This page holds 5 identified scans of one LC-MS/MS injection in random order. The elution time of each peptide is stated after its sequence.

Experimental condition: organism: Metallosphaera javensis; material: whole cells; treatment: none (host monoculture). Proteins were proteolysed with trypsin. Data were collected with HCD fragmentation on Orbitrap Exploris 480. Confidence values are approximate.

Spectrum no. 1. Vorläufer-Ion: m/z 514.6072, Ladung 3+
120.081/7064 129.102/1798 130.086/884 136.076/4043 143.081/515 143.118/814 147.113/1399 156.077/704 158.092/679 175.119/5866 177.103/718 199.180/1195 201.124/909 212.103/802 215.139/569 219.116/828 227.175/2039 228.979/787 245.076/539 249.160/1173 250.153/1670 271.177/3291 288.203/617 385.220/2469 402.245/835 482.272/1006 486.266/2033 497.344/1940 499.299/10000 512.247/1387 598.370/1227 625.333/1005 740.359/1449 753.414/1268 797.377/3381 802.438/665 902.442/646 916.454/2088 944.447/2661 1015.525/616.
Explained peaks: y1 +R at 175.119, y2 +I at 288.203, y3 +N at 402.245, y4 +P at 499.299, y4++ at 250.153, y5 +V at 598.370, b4 at 512.247, b5 +L at 625.333, b6 +D at 740.359, b7 +G at 797.377, b8 +F at 944.447, y1-NH3 at 158.092, y2-NH3 at 271.177, y3-NH3 at 385.220, y4-NH3 at 482.272, a8 at 916.454, int. PN at 212.103, imm F at 120.081
ID: PREELDGFVPNIR
Reliability: firm
Alternative assignments: none found
RT: 43.7 min

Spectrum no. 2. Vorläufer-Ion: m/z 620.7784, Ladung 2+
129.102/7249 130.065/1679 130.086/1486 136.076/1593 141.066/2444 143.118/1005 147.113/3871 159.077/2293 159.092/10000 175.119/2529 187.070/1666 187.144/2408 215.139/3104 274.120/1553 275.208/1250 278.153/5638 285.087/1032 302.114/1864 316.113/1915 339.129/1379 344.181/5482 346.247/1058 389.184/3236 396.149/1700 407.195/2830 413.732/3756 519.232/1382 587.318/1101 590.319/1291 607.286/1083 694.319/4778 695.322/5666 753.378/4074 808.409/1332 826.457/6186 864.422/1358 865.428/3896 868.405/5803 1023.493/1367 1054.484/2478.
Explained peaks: y1 +K at 147.113, y2 +K at 275.208, y3 +A at 346.247, y5 +DE at 590.319, y6 +Y at 753.378, y7 +D at 868.405, y8 +W at 1054.484, b2 +AD at 187.070, y1-H2O at 129.102, y1-NH3 at 130.086, y8-NH3++ at 519.232, a2 at 159.077, int. DEA at 316.113, imm Y at 136.076, imm W at 159.092
ID: ADWDYDEAKK
Reliability: firm
Alternative assignments: none found
RT: 26.7 min

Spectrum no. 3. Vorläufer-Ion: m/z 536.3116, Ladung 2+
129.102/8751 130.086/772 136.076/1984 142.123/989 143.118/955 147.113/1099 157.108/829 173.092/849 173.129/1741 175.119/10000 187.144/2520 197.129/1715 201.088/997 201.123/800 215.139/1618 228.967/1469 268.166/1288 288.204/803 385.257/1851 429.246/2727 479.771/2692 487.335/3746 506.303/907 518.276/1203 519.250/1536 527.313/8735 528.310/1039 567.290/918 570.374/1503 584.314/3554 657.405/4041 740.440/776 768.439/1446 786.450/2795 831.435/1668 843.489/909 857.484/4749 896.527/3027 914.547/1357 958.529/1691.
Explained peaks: y1 +R at 175.119, y2 +I at 288.204, y3 +P at 385.257, y5 +GK at 570.374, y6 +S at 657.405, y7 +E at 786.450, y8 +A at 857.484, y8++ at 429.246, y9 +T at 958.529, y9++ at 479.771, b2 +LT at 215.139, y1-H2O at 157.108, y7-H2O at 768.439, b2-H2O at 197.129, b3-H2O at 268.166, a2 at 187.144, parent-H2O++ at 527.313, int. TA at 173.092, int. AE at 201.088
ID: LTAESGKPIR
Reliability: firm
Alternative assignments: none found
RT: 20.0 min

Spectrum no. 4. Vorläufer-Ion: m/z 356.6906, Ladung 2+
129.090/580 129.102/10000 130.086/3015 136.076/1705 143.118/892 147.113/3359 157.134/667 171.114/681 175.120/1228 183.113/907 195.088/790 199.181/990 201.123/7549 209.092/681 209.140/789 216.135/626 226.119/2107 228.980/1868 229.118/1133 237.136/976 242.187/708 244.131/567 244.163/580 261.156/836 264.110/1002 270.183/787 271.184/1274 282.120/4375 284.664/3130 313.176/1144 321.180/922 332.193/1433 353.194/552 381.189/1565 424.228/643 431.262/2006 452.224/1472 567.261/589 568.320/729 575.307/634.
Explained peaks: y1 +K at 147.113, y2 +N at 261.156, y3 +A at 332.193, y4 +V at 431.262, y4++ at 216.135, y5 +H at 568.320, y5++ at 284.664, y6++ +G at 313.176, b3 +SGH at 282.120, b4 +V at 381.189, b5 +A at 452.224, y1-H2O at 129.102, y1-NH3 at 130.086, y2-NH3 at 244.131, b3-H2O at 264.110, a4 at 353.194, a5 at 424.228
ID: SGHVANK
Reliability: firm
Alternative assignments: none found
RT: 20.5 min

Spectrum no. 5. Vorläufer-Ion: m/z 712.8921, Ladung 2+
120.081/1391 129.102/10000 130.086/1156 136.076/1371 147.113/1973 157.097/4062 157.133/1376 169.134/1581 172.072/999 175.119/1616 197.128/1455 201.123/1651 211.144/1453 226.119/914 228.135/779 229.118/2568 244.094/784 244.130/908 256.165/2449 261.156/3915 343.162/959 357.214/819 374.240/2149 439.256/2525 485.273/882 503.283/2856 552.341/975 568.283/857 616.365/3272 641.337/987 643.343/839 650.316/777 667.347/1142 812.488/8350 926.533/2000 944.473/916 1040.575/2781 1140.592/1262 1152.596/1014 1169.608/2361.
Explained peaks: y1 +K at 147.113, y2 +N at 261.156, y3 +I at 374.240, y4 +Q[+0.9840] at 503.283, y5 +L at 616.365, y7 +PV at 812.488, y8 +N at 926.533, y9 +N at 1040.575, y10 +E at 1169.608, b2 +GV at 157.097, b3 +V at 256.165, y1-NH3 at 130.086, y2-NH3 at 244.130, y3-NH3 at 357.214, y4-H2O at 485.273, y10-NH3 at 1152.596, a2 at 129.102, int. PV-CO at 169.134, int. PV at 197.128, int. VE-CO at 201.123, int. IN at 228.135, int. VE at 229.118, int. EN at 244.094, int. VEN at 343.162, int. PVLQ[+0.9840] at 439.256, int. PVLQ[+0.9840]I at 552.341
ID: GVVENNPVLQ[+0.9840]INK
Reliability: firm
Alternative assignments: none found
RT: 44.6 min